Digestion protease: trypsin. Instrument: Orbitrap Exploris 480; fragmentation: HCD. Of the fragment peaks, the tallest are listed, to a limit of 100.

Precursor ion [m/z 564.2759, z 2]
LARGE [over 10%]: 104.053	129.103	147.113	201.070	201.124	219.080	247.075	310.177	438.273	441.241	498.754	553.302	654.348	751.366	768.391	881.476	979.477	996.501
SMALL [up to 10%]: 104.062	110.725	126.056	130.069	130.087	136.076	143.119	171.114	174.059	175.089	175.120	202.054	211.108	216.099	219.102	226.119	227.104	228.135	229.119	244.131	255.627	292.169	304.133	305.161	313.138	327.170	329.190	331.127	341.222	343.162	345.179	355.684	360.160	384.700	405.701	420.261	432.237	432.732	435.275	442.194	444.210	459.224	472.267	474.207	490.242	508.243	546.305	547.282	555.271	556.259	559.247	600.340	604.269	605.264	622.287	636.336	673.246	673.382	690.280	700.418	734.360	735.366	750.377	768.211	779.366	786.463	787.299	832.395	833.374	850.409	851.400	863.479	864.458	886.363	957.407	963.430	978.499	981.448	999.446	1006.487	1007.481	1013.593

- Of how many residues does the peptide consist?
  9 residues in total.

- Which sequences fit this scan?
  MDINTDKYK, probability 0.99

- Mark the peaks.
  147.113 y1, 310.177 y2, 438.273 y3, 553.302 y4, 654.348 y5, 768.391 y6, 384.700 y6++, 881.476 y7, 441.241 y7++, 996.501 y8, 498.754 y8++, 247.075 b2, 360.160 b3, 474.207 b4, 690.280 b6, 129.103 y1-H2O, 130.087 y1-NH3, 292.169 y2-H2O, 420.261 y3-H2O, 636.336 y5-H2O, 750.377 y6-H2O, 751.366 y6-NH3, 432.237 y7-H2O++, 432.732 y7-NH3++, 978.499 y8-H2O, 979.477 y8-NH3, 490.242 y8-NH3++, 673.246 b6-NH3, 963.430 b8-H2O, 219.080 a2, 555.271 precursor-H2O++, 201.124 int DI-CO, 216.099 int NT, 228.135 int IN, 229.119 int DI, 244.131 int DK, 327.170 int TDK-H2O, 331.127 int NTD, 343.162 int DIN, 345.179 int TDK, 444.210 int DINT, 459.224 int NTDK, 508.243 int TDKY, 104.053 M immonium, 136.076 Y immonium